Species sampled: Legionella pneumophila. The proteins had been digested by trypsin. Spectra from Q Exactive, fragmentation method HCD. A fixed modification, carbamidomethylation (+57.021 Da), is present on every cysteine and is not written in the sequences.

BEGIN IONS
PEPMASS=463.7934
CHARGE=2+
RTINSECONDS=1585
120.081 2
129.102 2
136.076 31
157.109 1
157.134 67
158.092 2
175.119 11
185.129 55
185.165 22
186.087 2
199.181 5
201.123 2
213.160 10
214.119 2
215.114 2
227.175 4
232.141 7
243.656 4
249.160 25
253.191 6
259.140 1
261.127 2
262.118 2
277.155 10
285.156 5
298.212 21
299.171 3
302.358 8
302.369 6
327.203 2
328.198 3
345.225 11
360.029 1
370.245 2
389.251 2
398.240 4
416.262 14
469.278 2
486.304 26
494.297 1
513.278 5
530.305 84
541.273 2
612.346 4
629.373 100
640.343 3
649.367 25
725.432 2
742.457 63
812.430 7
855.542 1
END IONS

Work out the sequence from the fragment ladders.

The neutral mass calculated from the precursor m/z 463.7934 and charge 2+ is 925.572 Da.

y ladder, starting at 19.018 for water plus a proton, read from the C-terminus:
y1 175.119: +156.101 = R
y2 232.141: +57.022 = G
y3 345.225: +113.084 = L/I
y4 416.262: +71.037 = A
y5 530.305: +114.043 = N
y6 629.373: +99.068 = V
y7 742.457: +113.084 = L/I
y8 855.542: +113.085 = L/I
Interval from the last y ion to the full peptide (MH+): 71.04 = A

b series read N-terminus first; origin at a proton (1.007):
b2 185.129: +184.122 = a gap that fits A + L/I (order open)
b3 298.212: +113.083 = L/I

We match the spectrum to ALIVNAIGR, calculated mass 925.571 Da. The steps do not tell L from I, so the letters chosen there are not shown by the ladders.

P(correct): 99%
Peak assignments:
157.109	y1-18
157.134	a2
158.092	y1-17
175.119	y1
185.129	b2
185.165	internal IV-28
186.087	internal NA
199.181	internal LI-28
213.160	internal IV
214.119	internal VN
215.114	y2-17
227.175	internal LI
232.141	y2
285.156	internal VNA
298.212	b3
299.171	internal NAI
327.203	internal IVN
328.198	y3-17
345.225	y3
398.240	internal IVNA
416.262	y4
494.297	b5-17
513.278	y5-17
530.305	y5
612.346	y6-17
629.373	y6
725.432	y7-17
742.457	y7
855.542	y8